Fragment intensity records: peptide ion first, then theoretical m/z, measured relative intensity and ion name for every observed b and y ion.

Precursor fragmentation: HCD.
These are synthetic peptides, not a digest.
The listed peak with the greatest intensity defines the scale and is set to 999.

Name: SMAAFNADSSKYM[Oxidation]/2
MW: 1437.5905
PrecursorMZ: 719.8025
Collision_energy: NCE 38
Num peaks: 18
166.053 195 y1
219.080 999 b2
290.117 988 b3
329.117 235 y2
361.154 158 b4
409.173 5 y7^2
457.212 197 y3
508.222 18 b5
544.244 127 y4
622.265 15 b6
631.276 156 y5
693.302 11 b7
746.303 124 y6
817.340 80 y7
931.383 75 y8
1078.451 26 y9
1149.488 12 y10
1220.525 9 y11

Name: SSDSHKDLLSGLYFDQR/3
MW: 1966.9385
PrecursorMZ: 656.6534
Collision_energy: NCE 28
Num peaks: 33
175.071 70 b2
175.119 78 y1
283.140 63 y4^2
290.098 20 b3
303.178 443 y2
364.672 145 y5^2
379.159 23 b7^2
418.204 216 y3
421.214 34 y6^2
435.701 178 b8^2
449.725 22 y7^2
492.243 290 b9^2
493.241 57 y8^2
514.189 71 b5
535.759 124 b10^2
564.270 318 b11^2
565.273 732 y4
620.812 346 b12^2
702.344 134 b13^2
728.336 999 y5
757.311 26 b7
796.415 75 y13^2
833.391 84 b15^2
841.420 188 y6
870.395 193 b8
897.444 96 y15^2
898.442 421 y7
983.479 229 b9
985.474 625 y8
1070.511 72 b10
1098.558 33 y9
1127.533 109 b11
1240.617 94 b12

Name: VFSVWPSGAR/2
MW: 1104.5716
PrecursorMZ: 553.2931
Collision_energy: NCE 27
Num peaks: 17
175.119 20 y1
244.135 9 y5^2
247.144 333 b2
303.178 10 y3
334.176 173 b3
337.174 105 y6^2
390.210 36 y4
430.225 7 y8^2
433.245 38 b4
487.262 884 y5
503.759 42 y9^2
619.324 53 b5
673.342 863 y6
772.410 193 y7
859.442 999 y8
860.430 210 b8
1006.510 72 y9

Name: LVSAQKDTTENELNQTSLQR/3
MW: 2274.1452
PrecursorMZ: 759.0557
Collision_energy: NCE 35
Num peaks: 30
175.119 228 y1
213.160 452 b2
300.192 85 b3
303.178 167 y2
371.229 18 b4
416.262 149 y3
499.287 57 b5
503.294 425 y4
594.299 38 b11^2
604.341 616 y5
658.820 108 b12^2
715.362 137 b13^2
732.400 431 y6
742.409 58 b7
836.413 14 b15^2
843.457 45 b8
846.443 999 y7
888.940 49 y15^2
959.527 354 y8
1032.004 105 y18^2
1073.547 73 b10
1088.569 89 y9
1187.590 46 b11
1202.612 115 y10
1316.633 68 b12
1331.655 53 y11
1429.717 20 b13
1432.703 32 y12
1533.750 42 y13
1648.777 45 y14

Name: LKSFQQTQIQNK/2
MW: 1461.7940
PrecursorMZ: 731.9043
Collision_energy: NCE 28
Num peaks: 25
147.113 23 y1
242.186 111 b2
261.156 95 y2
329.218 32 b3
389.214 72 y3
476.287 14 b4
481.259 7 b8^2
494.265 2 y8^2
502.298 49 y4
601.830 6 b10^2
604.345 22 b5
611.315 3 y10^2
630.357 29 y5
658.852 6 b11^2
675.362 96 y11^2
731.405 199 y6
732.404 999 b6
859.463 57 y7
961.510 41 b8
987.522 52 y8
1074.594 61 b9
1134.590 57 y9
1202.653 43 b10
1221.622 239 y10
1316.696 13 b11

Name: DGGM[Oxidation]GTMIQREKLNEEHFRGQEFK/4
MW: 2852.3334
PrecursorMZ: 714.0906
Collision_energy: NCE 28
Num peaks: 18
147.113 179 y1
173.056 97 b2
230.077 194 b3
294.181 199 y2
377.113 91 b4
524.770 51 y8^2
653.812 36 y10^2
692.352 170 y16^3
710.834 56 y11^2
730.047 111 y17^3
767.376 115 y12^2
773.727 237 y18^3
807.409 238 y19^3
826.417 999 y20^3
854.060 204 b22^3
875.428 156 y21^3
894.436 140 y22^3
903.411 41 b16^2

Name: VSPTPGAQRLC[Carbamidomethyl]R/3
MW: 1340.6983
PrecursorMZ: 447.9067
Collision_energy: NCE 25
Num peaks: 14
175.119 26 y1
187.108 112 b2
284.160 2 b3
335.150 1 y2
366.700 1 y5^2
385.208 1 b4
402.219 1 y6^2
430.730 17 y7^2
447.743 22 b9^2
479.256 677 y8^2
529.780 134 y9^2
578.306 999 y10^2
621.822 186 y11^2
957.505 1 y8

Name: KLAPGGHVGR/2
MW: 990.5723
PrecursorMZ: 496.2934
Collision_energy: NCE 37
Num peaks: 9
175.119 662 y1
313.223 68 b3
340.185 259 y7^2
375.704 80 y8^2
525.289 46 y5
582.311 251 y6
679.363 999 y7
750.401 515 y8
863.485 256 y9

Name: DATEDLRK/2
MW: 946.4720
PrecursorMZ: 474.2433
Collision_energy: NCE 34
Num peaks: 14
147.113 232 y1
187.071 716 b2
266.166 21 y4^2
288.119 164 b3
303.214 92 y2
330.687 58 y5^2
381.211 862 y6^2
401.190 48 b7^2
416.298 999 y3
416.730 191 y7^2
531.325 824 y4
660.367 865 y5
801.374 60 b7
832.452 21 y7

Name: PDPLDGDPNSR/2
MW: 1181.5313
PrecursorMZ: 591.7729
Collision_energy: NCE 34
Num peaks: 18
175.119 98 y1
213.087 430 b2
262.151 19 y2
310.140 79 b3
376.194 16 y3
423.224 27 b4
437.207 14 y8^2
473.247 999 y4
485.733 872 y9^2
538.251 37 b5
543.247 45 y10^2
588.274 34 y5
645.295 379 y6
710.299 35 b7
760.322 706 y7
873.406 263 y8
970.459 461 y9
1085.486 87 y10

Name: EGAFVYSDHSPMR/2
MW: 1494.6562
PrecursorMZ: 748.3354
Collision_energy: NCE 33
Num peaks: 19
175.119 171 y1
187.071 157 b2
258.108 482 b3
403.212 200 y3
405.177 222 b4
415.185 49 y7^2
490.244 200 y4
496.716 192 y8^2
504.245 47 b5
546.251 109 y9^2
619.785 107 y10^2
627.303 561 y5
655.303 37 y11^2
683.814 32 y12^2
742.330 104 y6
829.362 490 y7
992.425 999 y8
1091.494 330 y9
1238.562 88 y10

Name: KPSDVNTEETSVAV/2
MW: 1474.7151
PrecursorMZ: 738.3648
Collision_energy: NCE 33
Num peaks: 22
118.086 304 y1
189.123 999 y2
226.155 97 b2
288.192 67 y3
313.187 38 b3
371.690 64 b7^2
375.224 14 y4
428.214 125 b4
436.211 207 b8^2
500.733 401 b9^2
527.282 230 b5
551.257 152 b10^2
594.773 89 b11^2
641.325 234 b6
679.825 12 b13^2
742.373 293 b7
871.416 595 b8
1000.458 403 b9
1101.506 140 b10
1188.538 380 b11
1287.606 130 b12
1358.643 21 b13

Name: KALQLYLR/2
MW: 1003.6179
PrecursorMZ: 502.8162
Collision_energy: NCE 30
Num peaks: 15
175.119 176 y1
200.139 145 b2
288.203 65 y2
313.223 105 b3
346.708 7 y5^2
403.250 30 y6^2
441.282 23 b4
451.266 212 y3
554.366 44 b5
564.350 376 y4
692.409 496 y5
717.429 35 b6
805.493 839 y6
830.513 30 b7
876.530 999 y7